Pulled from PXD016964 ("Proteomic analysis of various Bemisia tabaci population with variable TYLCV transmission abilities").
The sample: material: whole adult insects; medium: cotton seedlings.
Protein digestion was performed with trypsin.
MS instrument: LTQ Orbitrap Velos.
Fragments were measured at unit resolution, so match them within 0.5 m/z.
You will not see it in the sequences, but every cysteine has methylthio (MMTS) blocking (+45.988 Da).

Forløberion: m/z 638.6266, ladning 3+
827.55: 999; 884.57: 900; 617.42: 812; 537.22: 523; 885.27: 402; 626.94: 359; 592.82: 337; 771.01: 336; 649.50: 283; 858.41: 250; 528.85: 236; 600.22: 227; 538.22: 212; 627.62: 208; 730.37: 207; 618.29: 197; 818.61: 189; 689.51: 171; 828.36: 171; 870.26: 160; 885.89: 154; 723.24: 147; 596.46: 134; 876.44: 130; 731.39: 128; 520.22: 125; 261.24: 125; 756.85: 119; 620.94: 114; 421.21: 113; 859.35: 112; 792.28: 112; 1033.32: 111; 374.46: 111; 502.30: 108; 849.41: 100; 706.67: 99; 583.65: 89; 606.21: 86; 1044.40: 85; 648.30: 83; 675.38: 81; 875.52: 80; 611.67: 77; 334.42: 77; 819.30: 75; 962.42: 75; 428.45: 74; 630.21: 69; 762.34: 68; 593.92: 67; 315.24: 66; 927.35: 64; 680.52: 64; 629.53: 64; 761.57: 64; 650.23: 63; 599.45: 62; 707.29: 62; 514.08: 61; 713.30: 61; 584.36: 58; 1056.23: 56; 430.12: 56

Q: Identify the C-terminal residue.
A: It is lysine (K).

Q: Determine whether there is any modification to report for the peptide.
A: Yes. Mods: oxidation on M8.

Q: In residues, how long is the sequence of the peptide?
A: The peptide has 17 residues.

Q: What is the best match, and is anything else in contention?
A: HNDAVGEM[Oxidation]GEQIDQLNK
Estimated confidence: 0.99

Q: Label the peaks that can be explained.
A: 261.24 y2 | 502.30 y4 | 528.85 b10^2+ | 537.22 b5 | 538.22 b5 13C | 583.65 b11-H2O^2+ | 592.82 b11^2+ | 596.46 y10^2+ | 600.22 y5-NH3 | 617.42 y5 | 618.29 y5 13C | 649.50 b12^2+ | 689.51 y12^2+ | 706.67 b13^2+ | 713.30 y6-NH3 | 723.24 b7 | 730.37 y6 | 731.39 y6 13C | 771.01 b14^2+ | 827.55 b15^2+ | 858.41 y7 | 859.35 y7 13C | 870.26 b8 | 875.52 b16-H2O^2+ | 884.57 b16^2+ | 927.35 b9 | 1044.40 y9 | 1056.23 b10

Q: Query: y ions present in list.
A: y2, y4, y5, y6, y7, y9, y10 and y12.

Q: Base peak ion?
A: m/z 827.55: b15^2+, the first 15 residues (HNDAVGEMGEQIDQL), charge 2+.

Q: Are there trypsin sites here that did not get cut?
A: None present.